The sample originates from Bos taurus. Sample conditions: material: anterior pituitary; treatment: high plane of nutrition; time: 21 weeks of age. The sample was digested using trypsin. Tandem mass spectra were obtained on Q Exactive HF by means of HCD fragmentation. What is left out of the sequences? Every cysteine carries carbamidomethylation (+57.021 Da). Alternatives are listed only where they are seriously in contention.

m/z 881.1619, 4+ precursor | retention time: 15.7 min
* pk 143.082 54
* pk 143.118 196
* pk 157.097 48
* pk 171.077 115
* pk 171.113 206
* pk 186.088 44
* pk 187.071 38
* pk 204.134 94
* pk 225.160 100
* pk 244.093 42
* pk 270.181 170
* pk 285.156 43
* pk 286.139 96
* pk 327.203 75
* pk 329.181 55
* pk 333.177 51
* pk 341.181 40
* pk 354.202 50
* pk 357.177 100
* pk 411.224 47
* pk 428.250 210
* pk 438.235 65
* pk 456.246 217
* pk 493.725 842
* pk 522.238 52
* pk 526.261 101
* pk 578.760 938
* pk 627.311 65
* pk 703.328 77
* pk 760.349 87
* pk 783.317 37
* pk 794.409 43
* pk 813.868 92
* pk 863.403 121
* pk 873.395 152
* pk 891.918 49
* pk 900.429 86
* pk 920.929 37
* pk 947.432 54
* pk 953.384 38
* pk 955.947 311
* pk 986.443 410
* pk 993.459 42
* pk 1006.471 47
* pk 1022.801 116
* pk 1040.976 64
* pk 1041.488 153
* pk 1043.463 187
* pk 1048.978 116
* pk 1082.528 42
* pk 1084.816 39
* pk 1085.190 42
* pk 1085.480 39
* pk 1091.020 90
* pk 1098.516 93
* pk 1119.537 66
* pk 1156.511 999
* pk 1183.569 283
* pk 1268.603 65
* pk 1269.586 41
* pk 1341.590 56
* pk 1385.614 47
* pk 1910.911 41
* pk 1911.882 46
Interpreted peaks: none
Candidate peptides: none found